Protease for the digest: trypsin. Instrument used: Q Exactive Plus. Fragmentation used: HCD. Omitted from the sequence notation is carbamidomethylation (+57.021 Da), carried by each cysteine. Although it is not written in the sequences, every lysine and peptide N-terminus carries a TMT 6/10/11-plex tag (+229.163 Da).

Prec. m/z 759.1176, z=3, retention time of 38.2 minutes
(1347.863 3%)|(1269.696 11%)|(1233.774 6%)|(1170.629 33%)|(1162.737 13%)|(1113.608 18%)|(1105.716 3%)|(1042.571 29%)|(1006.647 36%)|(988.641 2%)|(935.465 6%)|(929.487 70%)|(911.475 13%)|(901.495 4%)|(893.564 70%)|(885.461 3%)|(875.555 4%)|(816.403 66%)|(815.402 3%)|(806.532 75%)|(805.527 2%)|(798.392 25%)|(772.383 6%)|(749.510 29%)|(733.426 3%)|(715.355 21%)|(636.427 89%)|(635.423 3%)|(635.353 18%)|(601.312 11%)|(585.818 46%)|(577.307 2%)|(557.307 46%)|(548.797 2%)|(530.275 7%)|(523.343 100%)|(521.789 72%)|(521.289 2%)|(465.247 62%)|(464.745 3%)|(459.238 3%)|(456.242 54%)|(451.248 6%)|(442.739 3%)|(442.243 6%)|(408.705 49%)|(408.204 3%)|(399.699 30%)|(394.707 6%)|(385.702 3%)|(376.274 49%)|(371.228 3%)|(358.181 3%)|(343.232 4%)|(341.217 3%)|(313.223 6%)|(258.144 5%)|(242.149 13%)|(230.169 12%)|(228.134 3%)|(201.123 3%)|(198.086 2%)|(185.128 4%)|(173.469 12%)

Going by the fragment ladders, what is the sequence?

Converting the precursor at m/z 759.1176 (3+) to neutral mass gives 2274.331 Da.

y series from the C-terminal end, starting value H2O + H+ (19.018):
y1 376.274: +357.256 = K(+229.16)
y2 523.343: +147.069 = F
y3 636.427: +113.084 = L/I
y4 749.510: +113.083 = L/I
y5 806.532: +57.022 = G
y6 893.564: +87.032 = S
y7 1006.647: +113.083 = L/I
y8 1105.716: +99.069 = V
y9 1162.737: +57.021 = G
y10 1233.774: +71.037 = A
The gap from the last y ion to the whole peptide (MH+) is 1041.56, which corresponds to residues not identified by this step

b ladder, starting at 1.007 for a proton, read from the N-terminus:
b2 459.238: +458.231 = a gap that could be D + N, after taking off the terminal +229.16
b3 530.275: +71.037 = A
b4 601.312: +71.037 = A
b5 715.355: +114.043 = N
b6 816.403: +101.048 = T
b7 929.487: +113.084 = L/I
b8 1042.571: +113.084 = L/I
b9 1113.608: +71.037 = A
b10 1170.629: +57.021 = G
b11 1269.696: +99.067 = V

Combined: <gap 458.231>AANTLLAGVLSGLLFK. These steps give only the mass of each gap. Leu and Ile weigh the same, so both are written L.

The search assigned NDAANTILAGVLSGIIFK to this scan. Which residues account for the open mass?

The gap of 458.231 is [TMT6plex]-ND, calculated 458.233.
Its calculated mass is 2274.335 Da, and the precursor gives 2274.331.

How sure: 0.99
Peak identities: 376.27 = y(1); 523.34 = y(2); 636.43 = y(3); 749.51 = y(4); 806.53 = y(5); 893.56 = y(6); 1006.65 = y(7); 1105.72 = y(8); 1162.74 = y(9); 1233.77 = y(10); 459.24 = b(2); 530.28 = b(3); 601.31 = b(4); 715.36 = b(5); 816.40 = b(6); 929.49 = b(7); 1042.57 = b(8); 1113.61 = b(9); 1170.63 = b(10); 1269.70 = b(11); 875.56 = y(6)-18; 988.64 = y(7)-18; 798.39 = b(6)-18; 911.48 = b(7)-18; 901.50 = a(7); 185.13 = internal-LA; 201.12 = internal-LS; 228.13 = internal-AGV; 242.15 = internal-LAG; 258.14 = internal-LSG; 341.22 = internal-LAGV; 371.23 = internal-LSGI; 230.17 = cleaved tag